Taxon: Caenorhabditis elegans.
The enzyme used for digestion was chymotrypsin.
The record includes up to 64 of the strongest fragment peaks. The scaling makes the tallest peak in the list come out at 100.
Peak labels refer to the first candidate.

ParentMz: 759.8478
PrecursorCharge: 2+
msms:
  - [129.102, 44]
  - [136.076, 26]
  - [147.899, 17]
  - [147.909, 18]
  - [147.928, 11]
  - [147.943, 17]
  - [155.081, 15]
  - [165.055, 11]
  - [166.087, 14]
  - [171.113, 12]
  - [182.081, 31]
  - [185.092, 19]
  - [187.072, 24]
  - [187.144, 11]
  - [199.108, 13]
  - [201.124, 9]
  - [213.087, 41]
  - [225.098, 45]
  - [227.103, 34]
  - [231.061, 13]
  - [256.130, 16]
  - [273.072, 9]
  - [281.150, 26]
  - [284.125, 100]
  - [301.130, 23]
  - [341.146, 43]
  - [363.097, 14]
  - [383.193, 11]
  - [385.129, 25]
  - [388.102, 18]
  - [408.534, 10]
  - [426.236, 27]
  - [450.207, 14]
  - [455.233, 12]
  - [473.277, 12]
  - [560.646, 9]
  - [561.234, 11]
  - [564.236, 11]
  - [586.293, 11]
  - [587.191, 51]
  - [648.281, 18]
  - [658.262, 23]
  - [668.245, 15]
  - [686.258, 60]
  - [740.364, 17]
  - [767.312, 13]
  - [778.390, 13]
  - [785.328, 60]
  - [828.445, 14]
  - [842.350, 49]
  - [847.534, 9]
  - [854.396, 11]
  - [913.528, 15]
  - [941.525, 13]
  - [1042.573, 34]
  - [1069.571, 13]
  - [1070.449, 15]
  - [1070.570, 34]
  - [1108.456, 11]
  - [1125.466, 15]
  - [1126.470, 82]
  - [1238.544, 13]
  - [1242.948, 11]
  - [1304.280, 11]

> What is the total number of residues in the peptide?
The peptide is 14 residues long.

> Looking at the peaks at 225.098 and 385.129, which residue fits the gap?
They sit 160.031 apart, and that matches cysteine (C) with carbamidomethylation (residue mass 160.031).

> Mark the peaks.
y1 (182.081) | y2 (281.150) | b2 (225.098) | b3 (385.129) | b5 (587.191) | b6 (686.258) | b7 (785.328) | b8 (842.350) | b11 (1125.466) | b12 (1238.544) | b6-H2O (668.245) | b7-H2O (767.312) | a6 (658.262) | internal GPE (284.125) | internal GPEG (341.146) | internal C[Carbamidomethyl]SD (363.097) | internal VGPE (383.193) | imm Y (136.076)

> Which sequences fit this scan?
SHC[Carbamidomethyl]SDVVGPEGIVY (prob. 99%)